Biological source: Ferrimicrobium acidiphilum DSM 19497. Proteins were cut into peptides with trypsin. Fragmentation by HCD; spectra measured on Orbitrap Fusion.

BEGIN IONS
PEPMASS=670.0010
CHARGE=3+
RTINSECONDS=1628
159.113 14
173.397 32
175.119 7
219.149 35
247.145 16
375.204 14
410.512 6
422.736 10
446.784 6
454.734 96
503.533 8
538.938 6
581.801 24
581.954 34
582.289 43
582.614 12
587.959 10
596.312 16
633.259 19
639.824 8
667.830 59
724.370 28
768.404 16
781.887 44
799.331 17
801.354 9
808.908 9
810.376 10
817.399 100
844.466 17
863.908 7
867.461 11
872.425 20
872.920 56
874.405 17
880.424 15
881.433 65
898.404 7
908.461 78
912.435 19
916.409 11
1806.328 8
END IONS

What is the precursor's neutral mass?
The calculation (m/z − 1.00728) × 3 returns 2006.981 Da.

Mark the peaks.
  175.119 y1
  768.404 y6
  867.461 y7
  581.801 y10++
  667.830 y12++
  724.370 y13++
  781.887 y14++
  817.399 y15++
  881.433 y16++
  587.959 y16+++
  247.145 b2
  375.204 b3
  872.425 y16-H2O++
  872.920 y16-NH3++
  219.149 a2

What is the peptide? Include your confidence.
FVQADIGN[Deamidated]TGHVHEVLDR
P(correct): 0.95
Could also be: none